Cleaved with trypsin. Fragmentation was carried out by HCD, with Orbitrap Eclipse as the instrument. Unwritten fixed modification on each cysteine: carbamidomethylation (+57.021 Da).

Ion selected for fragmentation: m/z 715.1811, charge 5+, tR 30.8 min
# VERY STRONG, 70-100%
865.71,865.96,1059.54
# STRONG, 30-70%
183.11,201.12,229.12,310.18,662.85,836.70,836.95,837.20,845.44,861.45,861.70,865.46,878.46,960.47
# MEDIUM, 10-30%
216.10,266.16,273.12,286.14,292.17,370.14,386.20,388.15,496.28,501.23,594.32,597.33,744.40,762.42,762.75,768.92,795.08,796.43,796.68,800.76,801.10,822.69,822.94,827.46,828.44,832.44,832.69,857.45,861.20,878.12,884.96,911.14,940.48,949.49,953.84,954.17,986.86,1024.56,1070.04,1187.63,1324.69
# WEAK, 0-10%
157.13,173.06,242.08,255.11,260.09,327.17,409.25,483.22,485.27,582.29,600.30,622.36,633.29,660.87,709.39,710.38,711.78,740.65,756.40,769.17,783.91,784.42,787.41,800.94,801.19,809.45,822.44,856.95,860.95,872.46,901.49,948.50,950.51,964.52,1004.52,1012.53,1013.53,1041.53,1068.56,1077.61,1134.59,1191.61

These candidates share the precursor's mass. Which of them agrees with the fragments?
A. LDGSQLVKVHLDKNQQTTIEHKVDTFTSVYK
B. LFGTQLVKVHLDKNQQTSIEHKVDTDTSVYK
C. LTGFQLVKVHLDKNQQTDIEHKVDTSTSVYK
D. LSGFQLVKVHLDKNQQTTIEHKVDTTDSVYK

A. b and y ion matches: 26 for A, 5 for B, 4 for C and 5 for D.

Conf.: 0.99
Fragment ions:
y2 310.18
y3 409.25
y4 496.28
y5 597.33
y6 744.40
y7 845.44
y8 960.47
y9 1059.54
y10 1187.63
y10++ 594.32
y11 1324.69
y11++ 662.85
y13++ 783.91
y15++ 884.96
y18++ 1070.04
y19+++ 756.40
y20++ 1191.61
y22+++ 878.12
y23+++ 911.14
y24+++ 953.84
y25+++ 986.86
y26+++ 1024.56
b2 229.12
b3 286.14
b5 501.23
b10 1077.61
y2-H2O 292.17
y9-H2O 1041.53
y16-NH3++ 940.48
y17-NH3++ 1004.52
b5-H2O 483.22
a2 201.12
p-NH3^5 711.78
DG internal 173.06
SQ internal 216.10
DGS-H2O internal 242.08
GSQ-H2O internal 255.11
DGS internal 260.09
HK internal 266.16
GSQ internal 273.12
GSQL internal 386.20
DGSQ internal 388.15
y13++ iso1 784.42
y22+++ iso1 878.46
y24+++ iso1 954.17